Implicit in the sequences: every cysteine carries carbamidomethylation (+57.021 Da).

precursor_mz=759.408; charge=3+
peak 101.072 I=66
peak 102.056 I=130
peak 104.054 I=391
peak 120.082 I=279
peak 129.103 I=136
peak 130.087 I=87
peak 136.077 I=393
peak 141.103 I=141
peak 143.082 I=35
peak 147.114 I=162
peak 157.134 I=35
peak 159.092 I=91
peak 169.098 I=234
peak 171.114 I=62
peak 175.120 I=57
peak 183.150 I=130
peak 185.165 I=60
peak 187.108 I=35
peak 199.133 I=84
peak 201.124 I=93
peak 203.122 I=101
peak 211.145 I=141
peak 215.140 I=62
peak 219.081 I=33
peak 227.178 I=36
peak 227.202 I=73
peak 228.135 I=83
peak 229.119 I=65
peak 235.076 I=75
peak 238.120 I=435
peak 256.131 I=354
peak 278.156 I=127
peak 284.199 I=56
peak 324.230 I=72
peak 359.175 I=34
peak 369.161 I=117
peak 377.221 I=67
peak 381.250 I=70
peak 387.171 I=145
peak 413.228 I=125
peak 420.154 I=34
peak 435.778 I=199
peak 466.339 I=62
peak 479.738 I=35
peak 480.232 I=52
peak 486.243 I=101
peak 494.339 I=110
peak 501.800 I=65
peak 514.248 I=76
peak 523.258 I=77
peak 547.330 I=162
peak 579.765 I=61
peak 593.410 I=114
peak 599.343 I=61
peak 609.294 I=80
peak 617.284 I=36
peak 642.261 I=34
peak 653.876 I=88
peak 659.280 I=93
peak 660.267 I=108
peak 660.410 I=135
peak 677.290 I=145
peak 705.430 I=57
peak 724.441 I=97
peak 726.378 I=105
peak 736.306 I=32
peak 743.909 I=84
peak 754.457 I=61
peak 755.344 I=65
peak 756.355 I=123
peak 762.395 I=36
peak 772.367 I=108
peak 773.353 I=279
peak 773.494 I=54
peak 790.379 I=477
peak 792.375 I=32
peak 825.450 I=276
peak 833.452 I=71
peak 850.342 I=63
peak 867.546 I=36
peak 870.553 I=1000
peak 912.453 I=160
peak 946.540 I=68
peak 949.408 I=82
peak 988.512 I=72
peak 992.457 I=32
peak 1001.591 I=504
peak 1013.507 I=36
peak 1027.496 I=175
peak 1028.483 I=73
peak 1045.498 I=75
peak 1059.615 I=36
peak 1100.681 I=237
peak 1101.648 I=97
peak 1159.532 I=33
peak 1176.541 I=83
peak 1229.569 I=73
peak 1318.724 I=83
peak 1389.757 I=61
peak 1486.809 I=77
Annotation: 104.054 = immonium M | 129.103 = y1-H2O | 130.087 = y1-NH3 | 141.103 = PA-CO internal | 147.114 = y1 | 169.098 = PA internal | 171.114 = GL internal | 183.150 = LP-CO internal | 211.145 = LP internal | 219.081 = SM internal | 227.178 = LL internal | 235.076 = b2 | 238.120 = PAS-H2O internal | 256.131 = PAS internal | 278.156 = y2 | 284.199 = GLL internal | 324.230 = LLP internal | 377.221 = y3 | 381.250 = GLLP internal | 387.171 = PASM internal | 420.154 = b4 | 435.778 = y8^2 | 547.330 = y5 | 659.280 = b7-H2O | 660.267 = b7-NH3 | 660.410 = y6 | 677.290 = b7 | 726.378 = b8-CH4SO | 743.909 = y14^2 | 772.367 = b8-H2O | 773.353 = b8-NH3 | 773.494 = y7 | 790.379 = b8 | 870.553 = y8 | 1001.591 = y9 | 1027.496 = b11-H2O | 1028.483 = b11-NH3 | 1045.498 = b11 | 1159.532 = b12-NH3 | 1176.541 = b12 | 1318.724 = y12 | 1389.757 = y13 | 1486.809 = y14
Peptide: M[Oxidation]SANSGLLPASMVMPLLGLVMK, 0.99
Calculated monoisotopic mass: 2275.1812 Da; Share of listed intensity explained: 59%; Bond coverage: 16 of 21; Protein: Dolichol kinase (DOLK, Q9UPQ8); Organism: Homo sapiens

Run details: Taxonomy: Homo sapiens. Proteins were digested with trypsin. Fragmentation was done with HCD.